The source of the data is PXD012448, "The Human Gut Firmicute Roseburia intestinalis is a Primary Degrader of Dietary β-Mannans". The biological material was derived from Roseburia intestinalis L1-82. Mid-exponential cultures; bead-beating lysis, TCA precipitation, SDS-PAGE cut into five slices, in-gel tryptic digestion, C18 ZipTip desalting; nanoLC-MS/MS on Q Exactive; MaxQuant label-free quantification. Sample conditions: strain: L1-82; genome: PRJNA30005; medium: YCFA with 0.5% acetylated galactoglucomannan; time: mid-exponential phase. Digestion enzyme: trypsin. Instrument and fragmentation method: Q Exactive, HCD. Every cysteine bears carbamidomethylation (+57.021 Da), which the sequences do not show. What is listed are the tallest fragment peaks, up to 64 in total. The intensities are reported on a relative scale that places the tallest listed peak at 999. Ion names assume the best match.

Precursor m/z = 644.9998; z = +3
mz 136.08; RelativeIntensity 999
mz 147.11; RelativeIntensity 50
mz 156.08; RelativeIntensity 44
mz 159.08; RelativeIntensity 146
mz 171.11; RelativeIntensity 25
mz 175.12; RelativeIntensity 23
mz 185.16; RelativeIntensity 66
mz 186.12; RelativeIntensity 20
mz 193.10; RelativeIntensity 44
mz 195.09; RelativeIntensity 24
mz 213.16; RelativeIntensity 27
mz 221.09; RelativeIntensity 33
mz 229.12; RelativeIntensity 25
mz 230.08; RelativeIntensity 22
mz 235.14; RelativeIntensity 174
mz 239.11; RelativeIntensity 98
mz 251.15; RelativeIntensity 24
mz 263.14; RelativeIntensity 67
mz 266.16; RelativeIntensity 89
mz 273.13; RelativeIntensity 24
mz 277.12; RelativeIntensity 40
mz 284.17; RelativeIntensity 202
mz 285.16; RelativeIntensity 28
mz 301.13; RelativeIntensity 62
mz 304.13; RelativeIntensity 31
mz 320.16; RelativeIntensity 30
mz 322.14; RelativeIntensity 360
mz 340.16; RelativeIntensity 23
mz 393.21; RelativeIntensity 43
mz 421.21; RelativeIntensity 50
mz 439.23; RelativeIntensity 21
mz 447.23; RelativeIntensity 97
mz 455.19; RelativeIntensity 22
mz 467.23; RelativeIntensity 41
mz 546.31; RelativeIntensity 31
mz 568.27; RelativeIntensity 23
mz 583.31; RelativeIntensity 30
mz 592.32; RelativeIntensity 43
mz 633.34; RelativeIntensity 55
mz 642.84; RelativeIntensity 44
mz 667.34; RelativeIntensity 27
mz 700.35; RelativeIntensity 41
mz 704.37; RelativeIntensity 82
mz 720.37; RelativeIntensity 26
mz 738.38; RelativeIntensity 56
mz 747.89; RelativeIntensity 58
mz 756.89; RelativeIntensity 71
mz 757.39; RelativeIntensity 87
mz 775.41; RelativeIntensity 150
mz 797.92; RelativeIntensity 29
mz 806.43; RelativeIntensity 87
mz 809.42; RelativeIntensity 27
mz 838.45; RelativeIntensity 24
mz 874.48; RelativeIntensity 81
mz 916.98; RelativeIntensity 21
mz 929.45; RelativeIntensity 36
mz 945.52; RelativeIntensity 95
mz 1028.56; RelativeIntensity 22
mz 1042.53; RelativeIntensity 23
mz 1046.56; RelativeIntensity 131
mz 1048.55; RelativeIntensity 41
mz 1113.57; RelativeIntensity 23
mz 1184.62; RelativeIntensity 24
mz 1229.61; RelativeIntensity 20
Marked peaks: 147.11 is y1 | 284.17 is y2 | 447.23 is y3 | 546.31 is y4 | 633.34 is y5 | 704.37 is y6 | 775.41 is y7 | 874.48 is y8 | 945.52 is y9 | 1046.56 is y10 | 592.32 is y11²⁺ | 642.84 is y12²⁺ | 700.35 is y13²⁺ | 756.89 is y14²⁺ | 806.43 is y15²⁺ | 159.08 is b2 | 322.14 is b3 | 421.21 is b4 | 1229.61 is b12 | 266.16 is y2-H2O | 757.39 is y7-H2O | 1028.56 is y10-H2O | 583.31 is y11-H2O²⁺ | 747.89 is y14-H2O²⁺ | 304.13 is b3-H2O | 393.21 is a4 | 171.11 is int. AV | 185.16 is int. VI-CO | 193.10 is int. GY-CO | 213.16 is int. VI | 221.09 is int. GY | 229.12 is int. ID | 235.14 is int. YV-CO | 239.11 is int. TH | 263.14 is int. YV | 273.13 is int. YH-CO | 301.13 is int. YH | 320.16 is int. GYV | 340.16 is int. THT | 455.19 is int. DTHT | 467.23 is int. IDTH | 136.08 is imm(Y)
Best match: TGYVIDTHTAVAASVYHK
Match probability: 99%
Runners-up: nothing close
Modified residues: none | Formula: C87H133N23O27 | Mass error: +1.8 ppm | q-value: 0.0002 | From protein: Threonine synthase (thrC, C7GDG6) | Neutral mass: 1931.978 Da